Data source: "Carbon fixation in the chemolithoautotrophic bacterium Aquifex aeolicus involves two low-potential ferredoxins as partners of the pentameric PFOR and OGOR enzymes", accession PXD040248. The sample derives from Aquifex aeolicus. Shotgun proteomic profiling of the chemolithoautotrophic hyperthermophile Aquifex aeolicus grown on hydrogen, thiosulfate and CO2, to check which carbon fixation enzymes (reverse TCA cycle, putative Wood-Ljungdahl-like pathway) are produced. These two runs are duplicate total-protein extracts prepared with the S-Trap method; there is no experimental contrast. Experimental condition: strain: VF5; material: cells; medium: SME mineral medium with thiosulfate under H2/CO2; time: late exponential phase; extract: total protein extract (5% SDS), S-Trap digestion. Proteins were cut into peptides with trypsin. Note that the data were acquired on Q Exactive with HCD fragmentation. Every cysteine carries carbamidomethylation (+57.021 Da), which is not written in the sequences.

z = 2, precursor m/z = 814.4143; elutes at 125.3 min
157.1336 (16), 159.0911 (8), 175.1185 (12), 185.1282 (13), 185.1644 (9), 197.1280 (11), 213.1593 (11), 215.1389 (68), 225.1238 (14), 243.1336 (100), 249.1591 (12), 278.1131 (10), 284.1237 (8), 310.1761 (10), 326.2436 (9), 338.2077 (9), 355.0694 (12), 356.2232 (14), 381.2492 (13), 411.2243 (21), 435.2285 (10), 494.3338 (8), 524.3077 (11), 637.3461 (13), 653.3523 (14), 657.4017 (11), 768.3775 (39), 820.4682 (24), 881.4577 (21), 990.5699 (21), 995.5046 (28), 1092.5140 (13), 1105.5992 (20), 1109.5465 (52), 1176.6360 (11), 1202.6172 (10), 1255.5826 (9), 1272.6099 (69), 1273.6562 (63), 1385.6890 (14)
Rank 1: ELIYNNIDELTYK (very high)
Mods: none | Molecular formula: C74H114N16O25 | Matched intensity: 60% | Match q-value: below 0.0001 | Protein's organism: Aquifex aeolicus | Measured neutral mass: 1626.814 Da | Residues whose order the peaks leave open: E1-L2, Y12-K13
Peaks accounted for:
310.1761,y(2)
411.2243,y(3)
524.3077,y(4)
653.3523,y(5)
768.3775,y(6)
881.4577,y(7)
995.5046,y(8)
1109.5465,y(9)
1272.6099,y(10)
1385.6890,y(11)
243.1336,b(2)
1092.5140,y(9)-NH3
1255.5826,y(10)-NH3
225.1238,b(2)-H2O
338.2077,b(3)-H2O
215.1389,a(2)
278.1131,int(YN)